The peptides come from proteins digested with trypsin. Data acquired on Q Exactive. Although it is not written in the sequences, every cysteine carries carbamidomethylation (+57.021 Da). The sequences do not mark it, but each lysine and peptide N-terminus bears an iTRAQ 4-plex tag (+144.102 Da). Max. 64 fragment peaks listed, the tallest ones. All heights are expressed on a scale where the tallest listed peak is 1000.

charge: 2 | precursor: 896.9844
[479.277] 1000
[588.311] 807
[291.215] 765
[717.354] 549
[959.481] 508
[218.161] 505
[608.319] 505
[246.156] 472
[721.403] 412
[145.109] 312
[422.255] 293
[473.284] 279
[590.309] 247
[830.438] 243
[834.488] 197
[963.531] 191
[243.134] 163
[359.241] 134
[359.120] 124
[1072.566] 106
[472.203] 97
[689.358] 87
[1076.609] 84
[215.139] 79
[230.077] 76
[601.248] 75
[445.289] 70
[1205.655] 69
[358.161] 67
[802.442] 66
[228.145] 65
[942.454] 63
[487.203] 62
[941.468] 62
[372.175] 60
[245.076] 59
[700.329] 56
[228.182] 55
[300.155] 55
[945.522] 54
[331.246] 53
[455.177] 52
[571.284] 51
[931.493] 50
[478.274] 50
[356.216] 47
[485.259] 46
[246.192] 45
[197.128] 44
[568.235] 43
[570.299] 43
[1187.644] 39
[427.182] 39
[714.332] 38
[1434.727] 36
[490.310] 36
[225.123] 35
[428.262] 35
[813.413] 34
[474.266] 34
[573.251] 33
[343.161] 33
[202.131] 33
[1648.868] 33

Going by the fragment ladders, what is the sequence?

The neutral mass is 1791.954 Da for the 2+ precursor at m/z 896.9844.

Start at 19.018 (water plus a proton) and follow the y series from the C-terminus:
y1 291.215: +272.197 = K(+144.10)
y2 422.255: +131.040 = M
y3 479.277: +57.022 = G
y4 608.319: +129.042 = E
y5 721.403: +113.084 = L/I
y6 834.488: +113.085 = L/I
y7 963.531: +129.043 = E
y8 1076.609: +113.078 = L/I
y9 1205.655: +129.046 = E
y11 1434.727: +229.072 = possibly D + N
From: last y ion; to: whole peptide (MH+); difference: 358.23 = possibly L/I + T, after taking off the terminal +144.10

b-ion series, N-terminus onward, starting at 1.007 (a proton):
b1 246.156: +245.149 = T with the terminal +144.10
b2 359.241: +113.085 = L/I
b3 473.284: +114.043 = N
b4 588.311: +115.027 = D
b5 717.354: +129.043 = E
b6 830.438: +113.084 = L/I
b7 959.481: +129.043 = E
b8 1072.566: +113.085 = L/I

The matched sequence, TLNDELEIIEGMK, has a theoretical mass of 1791.953 Da. The ladders do not distinguish L from I.

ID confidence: high
Annotation: tag ion 145.109, internal EL-CO 215.139, a1 218.161, internal EL-H2O 225.123, internal ND 230.077, internal EL 243.134, internal DE 245.076, b1 246.156, y1 291.215, internal IEG 300.155, a2 331.246, internal LND 343.161, internal LEI 356.216, internal DEL 358.161, internal NDE 359.120, b2 359.241, internal ELE 372.175, y2 422.255, a3 445.289, internal LNDE 472.203, b3 473.284, y3 479.277, internal ELEI 485.259, internal DELE 487.203, b4-H2O 570.299, b4-NH3 571.284, b4 588.311, y4-H2O 590.309, y4 608.319, a5 689.358, b5-NH3 700.329, b5 717.354, y5 721.403, a6 802.442, b6-NH3 813.413, b6 830.438, y6 834.488, b7-H2O 941.468, b7-NH3 942.454, y7-H2O 945.522, b7 959.481, y7 963.531, b8 1072.566, y8 1076.609, y9-H2O 1187.644, y9 1205.655, y11 1434.727